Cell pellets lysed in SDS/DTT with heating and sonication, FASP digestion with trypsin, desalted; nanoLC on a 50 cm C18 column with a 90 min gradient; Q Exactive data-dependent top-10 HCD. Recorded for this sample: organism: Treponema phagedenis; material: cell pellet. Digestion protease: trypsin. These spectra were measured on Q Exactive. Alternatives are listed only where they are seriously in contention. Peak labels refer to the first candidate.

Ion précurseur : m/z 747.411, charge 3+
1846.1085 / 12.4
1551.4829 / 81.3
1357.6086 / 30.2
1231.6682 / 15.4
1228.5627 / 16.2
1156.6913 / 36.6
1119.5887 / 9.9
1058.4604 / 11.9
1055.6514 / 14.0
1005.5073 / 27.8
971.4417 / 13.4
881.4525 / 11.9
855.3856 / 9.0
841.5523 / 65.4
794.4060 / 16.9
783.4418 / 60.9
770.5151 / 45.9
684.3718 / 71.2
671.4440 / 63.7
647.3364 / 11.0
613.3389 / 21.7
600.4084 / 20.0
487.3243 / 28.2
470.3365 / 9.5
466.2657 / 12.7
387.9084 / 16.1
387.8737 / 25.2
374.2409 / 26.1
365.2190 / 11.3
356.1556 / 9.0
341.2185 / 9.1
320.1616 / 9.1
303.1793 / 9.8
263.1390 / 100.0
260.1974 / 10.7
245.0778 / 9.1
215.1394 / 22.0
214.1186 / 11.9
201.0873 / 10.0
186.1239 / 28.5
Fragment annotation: 260.20 (y2 +IK) | 374.24 (y3 +N) | 487.32 (y4 +I) | 600.41 (y5 +L) | 671.44 (y6 +A) | 770.52 (y7 +V) | 841.55 (y8 +A) | 1055.65 (y10 +DV) | 1156.69 (y11 +T) | 971.44 (b10) | 215.14 (a2) | 341.22 (int(LIN))
Putative peptide: ELAETGNANAITDVAVALINIK [90%]
Modified residues: none; Chemical formula: C97H166N26O34; Theoretical neutral mass: 2239.2060 Da; Bond coverage: 10 of 21; Order not shown by the fragments: E1-A10, D13-V14, I21-K22